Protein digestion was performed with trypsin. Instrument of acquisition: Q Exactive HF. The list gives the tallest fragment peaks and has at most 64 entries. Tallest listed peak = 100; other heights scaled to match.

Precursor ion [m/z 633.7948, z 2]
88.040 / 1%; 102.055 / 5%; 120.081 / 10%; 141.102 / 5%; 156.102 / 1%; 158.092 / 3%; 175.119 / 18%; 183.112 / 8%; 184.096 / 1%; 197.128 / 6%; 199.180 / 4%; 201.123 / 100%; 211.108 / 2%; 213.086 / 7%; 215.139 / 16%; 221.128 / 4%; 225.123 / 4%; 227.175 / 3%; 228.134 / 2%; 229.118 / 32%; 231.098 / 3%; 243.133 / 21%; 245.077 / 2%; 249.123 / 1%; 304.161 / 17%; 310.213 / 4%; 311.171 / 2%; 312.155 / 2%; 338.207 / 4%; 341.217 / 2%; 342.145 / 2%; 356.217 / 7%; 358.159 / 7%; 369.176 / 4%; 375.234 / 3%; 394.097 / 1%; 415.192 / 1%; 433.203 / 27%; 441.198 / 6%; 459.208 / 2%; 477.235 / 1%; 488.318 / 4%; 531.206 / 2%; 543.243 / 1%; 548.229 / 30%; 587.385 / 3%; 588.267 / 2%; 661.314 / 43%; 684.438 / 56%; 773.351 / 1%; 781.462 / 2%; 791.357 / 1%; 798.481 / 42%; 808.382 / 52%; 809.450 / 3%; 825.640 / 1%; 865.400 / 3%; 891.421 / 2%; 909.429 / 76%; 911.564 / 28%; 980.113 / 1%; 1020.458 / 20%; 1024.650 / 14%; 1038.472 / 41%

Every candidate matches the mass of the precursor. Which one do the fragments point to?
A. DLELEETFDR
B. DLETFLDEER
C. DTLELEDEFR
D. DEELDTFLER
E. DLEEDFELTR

B, sequence DLETFLDEER.

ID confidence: very strong
Annotated peaks: a1 (88.040); immonium E (102.055); immonium F (120.081); y1-NH3 (158.092); y1 (175.119); a2 (201.123); b2-H2O (211.108); ET-H2O internal (213.086); TF-CO internal (221.128); b2 (229.118); ET internal (231.098); DE internal (245.077); TF internal (249.123); y2 (304.161); b3 (358.159); y3-H2O (415.192); y3 (433.203); b4-H2O (441.198); b4 (459.208); TFLD internal (477.235); y4-NH3 (531.206); y4 (548.229); b5-H2O (588.267); y5 (661.314); y6-NH3 (791.357); y6 (808.382); y7-H2O (891.421); y7 (909.429); y8-H2O (1020.458); y8 (1038.472)
Apparently also in the isolation window: ELLLNPVIISR, 2+, precursor 633.89. Ions: b2 (243.133); b3 (356.217); y3 (375.234); y4 (488.318); y5 (587.385); y6 (684.438); y7 (798.481); y8 (911.564); y9 (1024.650)